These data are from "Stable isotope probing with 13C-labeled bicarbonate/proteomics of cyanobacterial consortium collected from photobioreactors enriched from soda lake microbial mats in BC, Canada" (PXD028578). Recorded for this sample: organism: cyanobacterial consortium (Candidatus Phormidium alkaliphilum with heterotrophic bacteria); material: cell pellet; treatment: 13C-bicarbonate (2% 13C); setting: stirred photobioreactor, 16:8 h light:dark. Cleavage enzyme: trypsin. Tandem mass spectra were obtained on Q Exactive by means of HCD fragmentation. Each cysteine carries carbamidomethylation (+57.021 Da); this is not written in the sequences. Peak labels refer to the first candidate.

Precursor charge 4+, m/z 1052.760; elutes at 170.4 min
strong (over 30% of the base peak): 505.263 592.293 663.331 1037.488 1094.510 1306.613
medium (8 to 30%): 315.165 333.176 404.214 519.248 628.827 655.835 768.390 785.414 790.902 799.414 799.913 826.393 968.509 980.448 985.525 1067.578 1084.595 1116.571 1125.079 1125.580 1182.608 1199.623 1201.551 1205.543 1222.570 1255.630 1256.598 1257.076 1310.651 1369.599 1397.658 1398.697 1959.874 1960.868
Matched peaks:
| m/z | ion |
|---|---|
| 333.176 | y(3) +EGK |
| 404.214 | y(4) +A |
| 505.263 | y(5) +T |
| 592.293 | y(6) +S |
| 663.331 | y(7) +A |
| 826.393 | y(8) +Y |
| 1037.488 | y(10) +PN |
| 519.248 | y(10)++ |
| 1094.510 | y(11) +G |
| 1222.570 | y(12) +Q |
| 1397.658 | y(25)++ |
| 315.165 | y(3)-H2O |
| 1205.543 | y(12)-NH3 |
Best match: QLTDKSQSLVDGAAQAVYNKFPYTTQMQGPNYASTAEGK, probable, 90%
Modifications: none
Elemental formula: C183H283N49O63S
Share of listed intensity explained: 51%
Bonds covered: 10 of 38
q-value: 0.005
Stretches of unproven order: Q1-A14, Q15-M27, P30-N31, E37-K39